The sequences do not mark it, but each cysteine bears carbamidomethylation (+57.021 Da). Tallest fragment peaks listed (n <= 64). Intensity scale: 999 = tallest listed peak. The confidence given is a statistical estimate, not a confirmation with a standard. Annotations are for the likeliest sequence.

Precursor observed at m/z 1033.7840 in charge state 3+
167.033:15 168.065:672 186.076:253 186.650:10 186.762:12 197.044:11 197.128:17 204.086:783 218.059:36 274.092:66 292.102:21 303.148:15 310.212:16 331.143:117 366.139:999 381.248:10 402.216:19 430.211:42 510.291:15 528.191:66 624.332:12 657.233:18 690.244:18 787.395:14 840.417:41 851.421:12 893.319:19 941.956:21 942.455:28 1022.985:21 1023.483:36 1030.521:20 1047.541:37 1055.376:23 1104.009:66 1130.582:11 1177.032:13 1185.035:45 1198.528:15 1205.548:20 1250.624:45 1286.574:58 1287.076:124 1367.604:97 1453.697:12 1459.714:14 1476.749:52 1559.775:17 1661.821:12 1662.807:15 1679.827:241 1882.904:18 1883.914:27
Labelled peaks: 851.421 = y7; 1047.541 = y9 +PV; 218.059 = b2 +CG; 331.143 = b3 +L; 430.211 = b4 +V; 1030.521 = y9-17; 303.148 = a3; 402.216 = a4; 168.065 = HexNAc-2H2O oxonium; 186.076 = HexNAc-H2O oxonium; 204.086 = HexNAc oxonium; 366.139 = HexHexNAc oxonium; 528.191 = Hex2HexNAc oxonium; 840.417 = Y1(2+); 941.956 = Y2(2+); 1022.985 = Y3(2+); 1104.009 = Y4(2+); 1185.035 = Y5(2+); 1476.749 = Y0; 1679.827 = Y1; 1882.904 = Y2; 197.128 = internal VP; 310.212 = internal LVP; 381.248 = internal PVLA; 510.291 = internal PVLAE; 624.332 = internal PVLAEN; 942.455 = Y2(2+) M+1; 1023.483 = Y3(2+) M+1; 1883.914 = Y2 M+1
Proposed sequence: CGLVPVLAENYNK plus an N-glycan near 1623 Da; its composition is open (confidence 90%)
Measured neutral mass: 3098.330 Da

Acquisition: Digestion enzyme: trypsin. Dissociation method: HCD.